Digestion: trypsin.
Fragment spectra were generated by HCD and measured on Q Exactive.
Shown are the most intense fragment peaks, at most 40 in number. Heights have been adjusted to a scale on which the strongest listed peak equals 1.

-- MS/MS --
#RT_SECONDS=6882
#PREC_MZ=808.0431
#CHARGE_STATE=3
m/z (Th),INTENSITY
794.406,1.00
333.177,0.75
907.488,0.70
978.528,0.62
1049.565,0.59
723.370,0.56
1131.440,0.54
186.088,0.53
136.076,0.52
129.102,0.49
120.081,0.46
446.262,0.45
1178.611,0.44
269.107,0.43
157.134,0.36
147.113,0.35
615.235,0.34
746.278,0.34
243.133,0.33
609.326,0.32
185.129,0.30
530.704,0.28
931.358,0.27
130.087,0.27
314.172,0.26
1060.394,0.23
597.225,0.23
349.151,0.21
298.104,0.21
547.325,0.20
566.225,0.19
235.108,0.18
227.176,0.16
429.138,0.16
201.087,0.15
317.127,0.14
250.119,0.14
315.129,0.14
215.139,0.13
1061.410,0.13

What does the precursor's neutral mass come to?
(m/z − 1.00728) × 3 = 2421.107 Da.

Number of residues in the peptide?
22 amino acid residues.

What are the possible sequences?
MHC(+57.02)SVMGQEALEAALANYLGEK
Probability: 0.99

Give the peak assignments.
ion	m/z
y1	147.11
y3	333.18
y4	446.26
y5	609.33
y6	723.37
y7	794.41
y8	907.49
y9	978.53
y10	1049.57
y11	1178.61
b2	269.11
b3	429.14
b5	615.24
b6	746.28
b8	931.36
b9	1060.39
b9^2	530.70
b10	1131.44
b10^2	566.23
y1-H2O	129.10
y1-NH3	130.09
b5-H2O	597.23
internal AL-CO	157.13
internal AL	185.13
internal GQ	186.09
internal EA	201.09
internal LE-CO	215.14
internal LE	243.13
internal EAL	314.17
internal GQE	315.13
internal MGQ	317.13
internal ANY	349.15
Y immonium	136.08

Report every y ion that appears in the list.
y1, y3, y4, y5, y6, y7, y8, y9, y10 and y11.